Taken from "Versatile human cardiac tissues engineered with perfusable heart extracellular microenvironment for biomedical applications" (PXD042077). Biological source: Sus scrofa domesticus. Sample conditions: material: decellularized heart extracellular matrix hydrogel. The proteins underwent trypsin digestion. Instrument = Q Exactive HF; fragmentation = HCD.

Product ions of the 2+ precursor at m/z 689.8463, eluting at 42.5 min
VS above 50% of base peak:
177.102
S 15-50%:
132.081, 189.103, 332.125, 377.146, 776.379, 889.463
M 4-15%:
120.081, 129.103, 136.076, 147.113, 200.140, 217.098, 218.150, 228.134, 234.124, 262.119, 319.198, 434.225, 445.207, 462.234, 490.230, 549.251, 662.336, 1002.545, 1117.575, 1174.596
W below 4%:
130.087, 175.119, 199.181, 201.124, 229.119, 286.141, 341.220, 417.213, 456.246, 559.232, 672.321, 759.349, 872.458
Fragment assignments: {"y1": 147.113, "y2": 218.150, "y3": 319.198, "y4": 434.225, "y5": 549.251, "y6": 662.336, "y7": 776.379, "y8": 889.463, "y9": 1002.545, "y10": 1117.575, "y11": 1174.596, "b2": 262.119, "b3": 377.146, "b4": 490.230, "y1-H2O": 129.103, "y1-NH3": 130.087, "y2-H2O": 200.140, "y2-NH3": 201.124, "y7-NH3": 759.349, "a1": 177.102, "a2": 234.124, "a4": 462.234, "int. LN": 228.134, "int. DL": 229.119, "int. GDL": 286.141, "int. LLN": 341.220, "int. DLLN": 456.246, "imm. F": 120.081}
Interpretation: (+57.02)-FGDLLNIDDTAK (90%)
Mods: carbamidomethylation on the N-terminus
Chemical formula: C60H95N15O22
Theoretical neutral mass: 1377.6776 Da
Mass error: +0.3 ppm
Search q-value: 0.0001
Precursor neutral mass: 1377.678 Da